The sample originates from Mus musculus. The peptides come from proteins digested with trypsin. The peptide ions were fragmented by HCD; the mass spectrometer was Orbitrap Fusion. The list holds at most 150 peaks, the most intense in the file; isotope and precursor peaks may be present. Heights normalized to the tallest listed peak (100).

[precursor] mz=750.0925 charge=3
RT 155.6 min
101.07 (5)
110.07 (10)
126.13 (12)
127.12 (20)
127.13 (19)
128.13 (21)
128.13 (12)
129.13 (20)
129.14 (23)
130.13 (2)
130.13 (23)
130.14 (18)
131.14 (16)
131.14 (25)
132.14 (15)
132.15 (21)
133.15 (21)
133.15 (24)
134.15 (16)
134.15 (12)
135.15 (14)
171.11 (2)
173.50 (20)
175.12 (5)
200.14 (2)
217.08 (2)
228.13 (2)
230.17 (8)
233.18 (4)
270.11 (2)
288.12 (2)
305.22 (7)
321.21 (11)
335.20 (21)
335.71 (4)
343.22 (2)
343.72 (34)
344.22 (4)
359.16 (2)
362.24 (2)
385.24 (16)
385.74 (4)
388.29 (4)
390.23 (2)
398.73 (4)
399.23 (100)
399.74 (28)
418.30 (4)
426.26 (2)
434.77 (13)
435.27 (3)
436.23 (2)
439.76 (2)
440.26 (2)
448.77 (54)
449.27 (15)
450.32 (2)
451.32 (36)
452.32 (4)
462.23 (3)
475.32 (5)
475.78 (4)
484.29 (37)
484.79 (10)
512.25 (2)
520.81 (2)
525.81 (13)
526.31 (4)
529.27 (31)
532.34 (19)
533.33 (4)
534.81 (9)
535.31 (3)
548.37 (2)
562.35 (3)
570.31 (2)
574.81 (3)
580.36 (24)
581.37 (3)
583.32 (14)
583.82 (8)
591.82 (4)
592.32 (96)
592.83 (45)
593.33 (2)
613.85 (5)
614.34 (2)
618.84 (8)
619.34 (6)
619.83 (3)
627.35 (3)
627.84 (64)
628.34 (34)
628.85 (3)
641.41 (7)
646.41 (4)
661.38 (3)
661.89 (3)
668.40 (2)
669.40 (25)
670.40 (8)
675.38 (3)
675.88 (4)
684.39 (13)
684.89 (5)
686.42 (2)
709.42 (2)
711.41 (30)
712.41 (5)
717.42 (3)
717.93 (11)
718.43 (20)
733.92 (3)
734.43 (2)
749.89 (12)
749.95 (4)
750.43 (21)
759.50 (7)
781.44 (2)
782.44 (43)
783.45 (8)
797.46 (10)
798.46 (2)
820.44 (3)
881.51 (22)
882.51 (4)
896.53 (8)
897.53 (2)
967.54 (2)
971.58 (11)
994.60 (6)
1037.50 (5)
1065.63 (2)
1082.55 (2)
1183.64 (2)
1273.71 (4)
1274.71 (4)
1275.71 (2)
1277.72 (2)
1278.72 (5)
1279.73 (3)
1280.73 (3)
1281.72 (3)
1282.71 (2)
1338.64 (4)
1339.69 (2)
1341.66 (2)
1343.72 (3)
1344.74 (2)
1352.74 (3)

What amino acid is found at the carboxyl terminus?
K (lysine).

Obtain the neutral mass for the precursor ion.
That works out to 2247.256 Da: (m/z − 1.00728) × 3.

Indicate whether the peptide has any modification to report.
Yes; a TMTpro tag on the N-terminus and a TMTpro tag on K16.

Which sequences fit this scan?
[TMTpro]-GLGHQVATDALVAMEK[TMTpro]
Assignment confidence: very high
Runners-up: n/a

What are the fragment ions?
ion	m/z
immonium Q	101.07
immonium H	110.07
tag reporter	126.13
tag reporter	127.12
tag reporter	127.13
tag reporter	128.13
tag reporter	128.13
tag reporter	129.13
tag reporter	129.14
tag reporter	130.13
tag reporter	130.13
tag reporter	130.14
tag reporter	131.14
tag reporter	131.14
tag reporter	132.14
tag reporter	132.15
tag reporter	133.15
tag reporter	133.15
tag reporter	134.15
tag reporter	134.15
tag reporter	135.15
LG internal	171.11
QV-CO internal	200.14
TD internal	217.08
QV internal	228.13
ATD-H2O internal	270.11
ATD internal	288.12
cleaved tag	305.22
b4^2	335.20
b4^2 isotope	335.71
ATDA internal	359.16
b1	362.24
b5-H2O^2	390.23
b5^2	399.23
b5^2 isotope	399.74
b6-H2O^2	439.76
b6-NH3^2	440.26
b6^2	448.77
b6^2 isotope	449.27
y1	451.32
y1 isotope	452.32
b2	475.32
b7-NH3^2	475.78
b7^2	484.29
b7^2 isotope	484.79
b8-H2O^2	525.81
b8-H2O^2 isotope	526.31
b3	532.34
b8^2	534.81
b8^2 isotope	535.31
y2-H2O	562.35
y2	580.36
y2 isotope	581.37
b9-H2O^2	583.32
b9-H2O^2 isotope	583.82
b9^2	592.32
b9^2 isotope	592.83
b9^2 2nd isotope	593.33
b10-H2O^2	618.84
b10-H2O^2 isotope	619.34
b10^2	627.84
b10^2 isotope	628.34
b10^2 2nd isotope	628.85
a4	641.41
b4	669.40
b11-H2O^2	675.38
b11-NH3^2	675.88
b11^2	684.39
b11^2 isotope	684.89
y3	711.41
y3 isotope	712.41
b12^2	733.92
y12-H2O^2	781.44
y4	782.44
y4 isotope	783.45
b5	797.46
b5 isotope	798.46
y5	881.51
y5 isotope	882.51
b6	896.53
b6 isotope	897.53
y6	994.60
y7	1065.63
b9	1183.64
y9	1281.72
y10	1352.74

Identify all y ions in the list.
y1, y2, y3, y4, y5, y6, y7, y9 and y10.

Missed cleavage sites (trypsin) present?
None present.